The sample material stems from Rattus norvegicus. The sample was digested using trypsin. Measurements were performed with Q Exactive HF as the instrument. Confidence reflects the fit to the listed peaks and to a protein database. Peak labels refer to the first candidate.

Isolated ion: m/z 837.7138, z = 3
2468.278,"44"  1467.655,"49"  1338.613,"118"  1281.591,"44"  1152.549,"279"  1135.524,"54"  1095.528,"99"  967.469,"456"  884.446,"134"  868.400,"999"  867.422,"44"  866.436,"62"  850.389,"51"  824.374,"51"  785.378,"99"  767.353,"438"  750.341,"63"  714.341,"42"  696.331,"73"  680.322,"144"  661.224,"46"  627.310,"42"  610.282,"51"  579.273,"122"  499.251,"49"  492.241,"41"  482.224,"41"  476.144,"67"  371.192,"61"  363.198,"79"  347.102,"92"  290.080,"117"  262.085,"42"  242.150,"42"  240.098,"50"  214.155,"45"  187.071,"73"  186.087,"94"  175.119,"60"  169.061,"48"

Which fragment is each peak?
175.119 y1 +R; 363.198 y3 +ST; 492.241 y4 +E; 579.273 y5 +S; 680.322 y6 +T; 767.353 y7 +S; 868.400 y8 +T; 967.469 y9 +V; 1095.528 y10 +Q; 1152.549 y11 +G; 1281.591 y12 +E; 1338.613 y13 +G; 1467.655 y14 +E; 242.150 b2 +QL; 371.192 b3 +E; 499.251 b4 +Q; 627.310 b5 +Q; 714.341 b6 +S; 785.378 b7 +A; 884.446 b8 +V; 850.389 y8-H2O; 1135.524 y11-NH3; 482.224 b4-NH3; 610.282 b5-NH3; 696.331 b6-H2O; 866.436 b8-H2O; 867.422 b8-NH3; 214.155 a2; 169.061 int EG-H2O; 186.087 int GQ; 187.071 int EG; 262.085 int C[Carbamidomethyl]E-CO; 290.080 int C[Carbamidomethyl]E; 347.102 int C[Carbamidomethyl]EG; 476.144 int C[Carbamidomethyl]EGE

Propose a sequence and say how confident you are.
#1 QLEQQSAVC[Carbamidomethyl]EGEGQVTSTSESTR - confident